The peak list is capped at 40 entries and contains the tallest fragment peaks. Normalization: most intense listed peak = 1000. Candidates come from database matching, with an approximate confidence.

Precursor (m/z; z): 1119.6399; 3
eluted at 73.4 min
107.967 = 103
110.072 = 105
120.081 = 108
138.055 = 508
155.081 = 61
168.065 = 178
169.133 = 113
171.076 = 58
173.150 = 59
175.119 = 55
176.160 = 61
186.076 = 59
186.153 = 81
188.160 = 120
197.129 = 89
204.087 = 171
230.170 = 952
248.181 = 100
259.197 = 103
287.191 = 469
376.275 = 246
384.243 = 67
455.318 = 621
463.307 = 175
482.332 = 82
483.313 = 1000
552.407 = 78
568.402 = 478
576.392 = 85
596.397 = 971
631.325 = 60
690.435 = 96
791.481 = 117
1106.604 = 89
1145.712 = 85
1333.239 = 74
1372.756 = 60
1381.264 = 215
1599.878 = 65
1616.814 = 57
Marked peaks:
- 376.28: y1 +K(+229.16)
- 463.31: y2 +S
- 576.39: y3 +L
- 690.44: y4 +N
- 791.48: y5 +T
- 1145.71: y8 +QIL
- 1599.88: y12
- 1381.26: y22 2+
- 287.19: b1 +(+229.16)-G
- 384.24: b2 +P
- 483.31: b3 +V
- 596.40: b4 +L
- 1106.60: b18 2+
- 1372.76: y22-NH3 2+
- 259.20: a1
- 455.32: a3
- 568.40: a4
- 169.13: int PV-CO
- 197.13: int PV
- 110.07: immonium H
- 120.08: immonium F
- 230.17: cleaved tag
Best hit: (+229.16)-GPVLPPESFVVLHRPNQDQILTNLSK(+229.16)
Est. probability: 90%
Modified residues: a TMT 6/10/11-plex tag on the N-terminus and a TMT 6/10/11-plex tag on K26; Elemental formula: C147[13C]8H252N38[15N]2O42; Calculated monoisotopic mass: 3355.9022 Da; Precursor error: -1.3 ppm; Intensity explained: 76%; Backbone bonds with an ion: 11 of 25; Source protein: Procollagen C-endopeptidase enhancer 1 (PCOLCE, Q15113); Precursor neutral mass: 3355.898 Da; Residues whose order the peaks leave open: P5-R14, P15-D18, Q19-L21

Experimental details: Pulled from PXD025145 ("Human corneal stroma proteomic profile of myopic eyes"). The sample material stems from Homo sapiens. Conditions of this sample: run type: fraction series; material: corneal stroma tissue (surgical lenticule); clinical group: myopia; tmt channels: low myopia (3 pools) and high myopia (3 pools); fraction: fraction 14. enzyme=trypsin. Setup: Q Exactive, HCD.